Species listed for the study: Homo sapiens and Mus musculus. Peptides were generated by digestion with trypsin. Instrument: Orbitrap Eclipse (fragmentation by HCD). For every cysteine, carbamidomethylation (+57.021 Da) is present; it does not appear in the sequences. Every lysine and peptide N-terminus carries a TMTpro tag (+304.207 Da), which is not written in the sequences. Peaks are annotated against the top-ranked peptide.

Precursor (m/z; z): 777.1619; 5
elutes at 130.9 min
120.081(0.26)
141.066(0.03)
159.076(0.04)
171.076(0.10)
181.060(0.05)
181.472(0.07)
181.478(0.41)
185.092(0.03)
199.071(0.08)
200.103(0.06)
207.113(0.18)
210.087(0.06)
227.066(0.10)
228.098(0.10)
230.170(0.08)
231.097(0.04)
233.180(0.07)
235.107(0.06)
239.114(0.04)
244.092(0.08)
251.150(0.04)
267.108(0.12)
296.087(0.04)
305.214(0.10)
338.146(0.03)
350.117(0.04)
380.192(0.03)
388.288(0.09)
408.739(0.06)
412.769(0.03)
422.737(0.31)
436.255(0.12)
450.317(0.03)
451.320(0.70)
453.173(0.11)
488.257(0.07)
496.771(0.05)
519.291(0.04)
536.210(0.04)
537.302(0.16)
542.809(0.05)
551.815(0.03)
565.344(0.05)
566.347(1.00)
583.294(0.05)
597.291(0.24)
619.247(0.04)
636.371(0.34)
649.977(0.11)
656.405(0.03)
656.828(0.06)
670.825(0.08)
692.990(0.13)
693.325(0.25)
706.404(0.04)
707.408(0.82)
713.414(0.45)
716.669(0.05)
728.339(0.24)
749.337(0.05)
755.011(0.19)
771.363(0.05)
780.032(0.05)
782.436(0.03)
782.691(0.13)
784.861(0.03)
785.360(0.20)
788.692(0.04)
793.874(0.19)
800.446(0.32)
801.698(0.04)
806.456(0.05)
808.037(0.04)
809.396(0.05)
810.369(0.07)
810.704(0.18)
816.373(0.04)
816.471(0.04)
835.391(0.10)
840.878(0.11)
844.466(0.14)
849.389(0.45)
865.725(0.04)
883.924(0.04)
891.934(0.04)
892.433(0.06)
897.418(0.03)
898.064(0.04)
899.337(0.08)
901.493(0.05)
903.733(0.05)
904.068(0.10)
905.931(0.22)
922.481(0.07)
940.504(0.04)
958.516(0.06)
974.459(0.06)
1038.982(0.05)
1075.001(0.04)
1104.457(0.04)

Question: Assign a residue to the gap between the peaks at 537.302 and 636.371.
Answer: A gap of 99.069 fits valine (V), residue mass 99.068.

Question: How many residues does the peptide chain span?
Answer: A total of 28 residues.

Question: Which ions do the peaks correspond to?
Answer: y1 +K at 451.32; y2 +D at 566.35; y3 +F at 713.41; y4 +S at 800.45; y5 +T at 901.49; y6 +G at 958.52; b1 +M at 436.26; b2 +T at 537.30; b3 +V at 636.37; b4 +A at 707.41; b5 +H at 844.47; b5^2 at 422.74; b7^2 +M(ox)W(ox) at 597.29; b8^2 +F at 670.83; b9^2 +D at 728.34; b10^2 +N at 785.36; b11^2 +Q at 849.39; b12^2 +I at 905.93; b13^2 +H at 974.46; b13^3 at 649.98; b14^2 +E at 1038.98; b14^3 at 692.99; b15^3 +A at 716.67; b16^3 +D at 755.01; b17^3 +T at 788.69; b20^3 +TED at 903.73; y4-18 at 782.44; y6-18 at 940.50; b2-18 at 519.29; b11-17^2 at 840.88; b12-17^2 at 897.42; a5 at 816.47; internal GT-18 at 141.07; internal GT at 159.08; internal SF-28 at 207.11; internal TE at 231.10; internal SF at 235.11; internal HE-28 at 239.11; internal DQ at 244.09; internal IH at 251.15; internal HE at 267.11; internal HEA at 338.15; internal M(ox)W(ox) at 350.12; internal IHE at 380.19; internal HEAD at 453.17; imm F at 120.08; intact tag at 305.21; b14^3 M+1 at 693.33; b20^3 M+1 at 904.07

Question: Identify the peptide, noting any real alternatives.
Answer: MTVAHM(ox)W(ox)FDNQIHEADTTEDQSGTSFDK [99%]

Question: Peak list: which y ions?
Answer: y1, y2, y3, y4, y5 and y6.

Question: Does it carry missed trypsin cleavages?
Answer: There are none.

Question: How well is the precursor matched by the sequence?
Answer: m/z calculated: 777.1634. Resulting error: -1.9 ppm.